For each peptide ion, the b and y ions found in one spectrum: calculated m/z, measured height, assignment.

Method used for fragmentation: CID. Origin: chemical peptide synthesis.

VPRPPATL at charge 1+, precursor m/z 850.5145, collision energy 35
304.187	1	y3
353.230	45	b3
401.239	9	y4
450.282	1	b4
498.292	100	y5
547.335	1	b5
618.372	11	b6
654.393	61	y6
719.420	22	b7
751.446	8	y7

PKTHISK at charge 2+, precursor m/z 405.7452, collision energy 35
147.113	14	y1
226.155	33	b2
232.634	1	b4++
234.145	16	y2
289.176	3	b5++
293.171	3	y5++
327.203	19	b3
332.692	13	b6++
347.229	14	y3
357.219	29	y6++
464.262	9	b4
484.288	8	y4
577.346	22	b5
585.336	100	y5
664.378	18	b6
713.430	17	y6

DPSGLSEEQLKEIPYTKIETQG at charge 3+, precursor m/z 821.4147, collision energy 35
300.119	1	b3
305.146	1	y3
338.187	1	y6++
357.140	1	b4
434.188	1	y4
470.225	5	b5
470.243	5	y8++
518.769	31	y9++
547.272	1	y5
557.257	3	b6
575.311	3	y10++
592.793	6	b11++
639.832	2	y11++
657.315	61	b12++
675.367	3	y6
686.299	1	b7
703.880	3	y12++
713.857	82	b13++
760.422	2	y13++
762.383	4	b14++
776.415	6	y7
815.342	1	b8
843.915	2	b15++
888.973	2	y15++
894.439	3	b16++
939.478	4	y8
943.400	4	b9
953.494	3	y16++
958.486	2	b17++
997.010	10	y17++
1015.028	3	b18++
1036.531	100	y9
1053.552	3	y18++
1056.484	9	b10
1079.549	14	b19++
1125.579	4	y20++
1130.073	10	b20++
1149.615	1	y10
1184.579	3	b11
1278.658	1	y11
1313.622	15	b12
1406.753	1	y12
1426.706	14	b13
1523.759	1	b14
1686.822	1	b15
1787.870	1	b16

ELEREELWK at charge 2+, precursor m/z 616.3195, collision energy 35
243.134	2	b2
288.163	8	y4++
329.164	1	b5++
333.192	34	y2
372.177	1	b3
393.685	1	b6++
430.735	13	y6++
446.276	30	y3
450.227	1	b7++
495.256	3	y7++
528.278	6	b4
543.267	6	b8++
551.798	38	y8++
575.319	9	y4
657.320	12	b5
704.361	7	y5
786.363	54	b6
860.462	9	y6
899.447	100	b7
989.505	5	y7
1085.526	86	b8
1102.589	1	y8

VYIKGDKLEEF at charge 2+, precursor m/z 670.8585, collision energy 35
263.139	55	b2
281.173	1	b5++
295.129	5	y2
376.223	14	b3
419.203	1	y7++
424.171	3	y3
459.276	3	b8++
483.251	16	y8++
504.318	6	b4
523.798	18	b9++
537.255	4	y4
539.793	55	y9++
561.340	4	b5
588.319	77	b10++
621.324	27	y10++
665.350	3	y5
676.366	6	b6
780.377	6	y6
804.461	13	b7
837.399	100	y7
917.545	19	b8
965.494	65	y8
1046.588	45	b9
1078.578	38	y9
1175.631	5	b10
1241.641	1	y10

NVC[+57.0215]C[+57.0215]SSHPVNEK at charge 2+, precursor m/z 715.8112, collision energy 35
214.119	3	b2
276.155	3	y2
362.193	1	y6++
374.149	9	b3
390.198	9	y3
423.155	1	b7++
449.225	1	y8++
489.267	7	y4
521.216	2	b9++
534.180	3	b4
578.237	2	b10++
586.320	100	y5
609.255	74	y10++
621.212	1	b5
658.790	9	y11++
708.244	11	b6
723.378	3	y6
810.410	21	y7
845.303	46	b7
897.442	20	y8
942.356	2	b8
1041.424	18	b9
1057.473	19	y9
1155.467	6	b10
1217.504	30	y10
1284.510	11	b11

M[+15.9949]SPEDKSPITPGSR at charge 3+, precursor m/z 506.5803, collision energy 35
175.119	1	y1
208.616	11	y4++
235.075	14	b2
259.140	7	y5++
262.151	1	y2
319.172	4	y3
332.127	1	b3
352.650	1	b6++
364.208	16	y7++
396.166	2	b7++
407.725	6	y8++
416.225	46	y4
444.692	6	b8++
461.170	2	b4
471.772	4	y9++
517.273	30	y5
529.285	6	y10++
551.758	20	b10++
576.197	2	b5
593.807	4	y11++
600.284	1	b11++
628.795	3	b12++
630.357	5	y6
642.333	100	y12++
672.311	1	b13++
685.849	5	y13++
704.292	5	b6
727.410	5	y7
791.324	5	b7
814.442	2	y8
888.377	1	b8
942.537	1	y9
1001.461	2	b9
1057.564	1	y10
1102.509	2	b10